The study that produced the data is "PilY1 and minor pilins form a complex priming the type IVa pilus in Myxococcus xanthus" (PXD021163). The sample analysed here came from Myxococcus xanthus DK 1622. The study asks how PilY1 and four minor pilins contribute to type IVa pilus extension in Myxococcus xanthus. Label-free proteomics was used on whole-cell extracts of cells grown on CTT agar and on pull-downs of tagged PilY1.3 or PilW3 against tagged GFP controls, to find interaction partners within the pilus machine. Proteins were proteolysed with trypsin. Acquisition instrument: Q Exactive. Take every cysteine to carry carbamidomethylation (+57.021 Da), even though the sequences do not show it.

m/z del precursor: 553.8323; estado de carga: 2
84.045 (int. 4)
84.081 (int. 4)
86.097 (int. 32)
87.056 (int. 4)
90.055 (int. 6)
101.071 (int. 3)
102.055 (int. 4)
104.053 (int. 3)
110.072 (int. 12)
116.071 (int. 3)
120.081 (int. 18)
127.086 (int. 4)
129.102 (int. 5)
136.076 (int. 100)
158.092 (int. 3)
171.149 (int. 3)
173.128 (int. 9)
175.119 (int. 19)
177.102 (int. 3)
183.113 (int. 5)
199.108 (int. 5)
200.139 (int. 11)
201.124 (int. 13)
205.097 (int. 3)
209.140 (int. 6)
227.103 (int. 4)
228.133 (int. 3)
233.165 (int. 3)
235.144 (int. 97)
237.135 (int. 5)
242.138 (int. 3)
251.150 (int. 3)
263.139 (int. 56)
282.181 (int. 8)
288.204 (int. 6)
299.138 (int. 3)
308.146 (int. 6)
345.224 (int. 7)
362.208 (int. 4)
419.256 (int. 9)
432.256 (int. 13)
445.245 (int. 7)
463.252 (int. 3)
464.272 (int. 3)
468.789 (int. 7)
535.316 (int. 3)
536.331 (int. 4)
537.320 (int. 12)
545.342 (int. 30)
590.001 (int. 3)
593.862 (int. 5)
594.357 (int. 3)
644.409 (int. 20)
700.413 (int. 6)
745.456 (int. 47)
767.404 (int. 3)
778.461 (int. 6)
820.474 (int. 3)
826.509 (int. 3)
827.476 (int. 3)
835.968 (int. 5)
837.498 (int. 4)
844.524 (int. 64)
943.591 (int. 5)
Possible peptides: {"YVVTVISGIR": "99%"}
PTMs: none
Precursor error: +0.5 ppm
Cleavages seen: 9 of 9
Protein: Lipoprotein (MXAN_3103, Q1D7R7)
Observed mass: 1105.650 Da
Order not shown by the fragments: none
Identified fragments: Imm-Y at 136.076, a2 at 235.144, y8 at 844.524, b2 at 263.139, y7 at 745.456, Imm-L/I at 86.097, y5 at 545.342, y6 at 644.409, y1 at 175.119, VT internal at 201.124, y4 at 432.256, VT-CO internal at 173.128, y3 at 345.224, b4-H2O at 445.245, y2 at 288.204, VT-H2O internal at 183.113, y9 at 943.591, b3 at 362.208, y1-NH3 at 158.092, b4 at 463.252, y8-H2O at 826.509